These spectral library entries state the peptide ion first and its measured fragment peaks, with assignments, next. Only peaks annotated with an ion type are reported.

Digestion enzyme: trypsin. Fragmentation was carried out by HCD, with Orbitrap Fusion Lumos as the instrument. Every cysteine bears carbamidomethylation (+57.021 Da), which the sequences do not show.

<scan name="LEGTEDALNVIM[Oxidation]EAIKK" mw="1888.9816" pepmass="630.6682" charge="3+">
<m_z>129.103 147.113 215.140 243.135 275.209 300.157 623.368 680.881 735.410 745.403 792.439 795.926 815.431 824.438 848.493 879.954 888.959 947.562 997.607 1061.606 1174.689</m_z>
<relInt>17 11 99 54 11 8 7 9 13 14 16 6 11 100 20 14 29 9 5 21 8</relInt>
<assignment>"y1-H2O" "y1" "a2" "b2" "y2" "b3" "y11++" "y12++" "y6" "y13++" "y15-CH4SO++" "y14++" "y15-H2O++" "y15++" "y7" "y16-H2O++" "y16++" "y8" "y9-CH4SO" "y9" "y10"</assignment>
</scan>
Confidence: confident, 99%

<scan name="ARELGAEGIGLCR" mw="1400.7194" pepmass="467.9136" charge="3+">
<m_z>102.055 143.119 171.114 175.120 318.125 335.151 448.236 505.257 527.296 570.338 598.333 618.341 675.363 699.382 727.376 756.402 784.397</m_z>
<relInt>10 20 5 14 6 12 10 100 13 7 23 8 20 4 13 6 55</relInt>
<assignment>"E immonium" "int LG-CO" "int LG" "y1" "y2-NH3" "y2" "y3" "y4" "b5" "a6" "b6" "y5" "y6" "a7" "b7" "a8" "b8"</assignment>
</scan>
Confidence: confident, 99%

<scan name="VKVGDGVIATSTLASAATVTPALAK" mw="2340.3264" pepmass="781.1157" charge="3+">
<m_z>129.103 147.113 218.151 228.171 499.325 556.311 600.373 691.390 691.892 699.442 768.462 800.490 839.497 853.513 871.526 942.563 1011.580 1029.596 1082.616 1100.631 1110.616 1111.609 1128.625 1312.749</m_z>
<relInt>63 21 12 16 51 22 61 16 18 46 18 81 15 13 100 35 16 68 16 37 12 17 20 12</relInt>
<assignment>"y1-H2O" "y1" "y2" "b2" "y5" "b6" "y6" "b15-H2O++" "b15-H2O++ M+1" "y7" "b8" "y8" "b9" "y9-H2O" "y9" "y10" "y11-H2O" "y11" "y12-H2O" "y12" "b12-H2O" "b12-NH3" "b12" "b14"</assignment>
</scan>
Confidence: confident, 99%

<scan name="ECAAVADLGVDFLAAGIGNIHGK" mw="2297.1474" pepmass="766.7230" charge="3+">
<m_z>120.081 129.066 204.135 272.071 290.081 341.194 343.108 357.178 361.119 414.146 432.156 513.214 531.225 625.343 795.449 848.956 866.486 884.474 934.009 937.523 969.528 1005.047 1050.608 1197.673 1312.704</m_z>
<relInt>35 24 20 32 33 26 100 13 24 82 24 22 15 41 65 20 58 58 25 69 19 18 29 17 29</relInt>
<assignment>"F immonium" "int AG" "y2" "b2-H2O" "b2" "y3" "b3-H2O" "int AVAD" "b3" "b4-H2O" "b4" "b5-H2O" "b5" "y6" "y8" "y17++" "y9" "y18++" "y19++" "y10" "y20++" "y21++" "y11" "y12" "y13"</assignment>
</scan>
Confidence: confident, 99%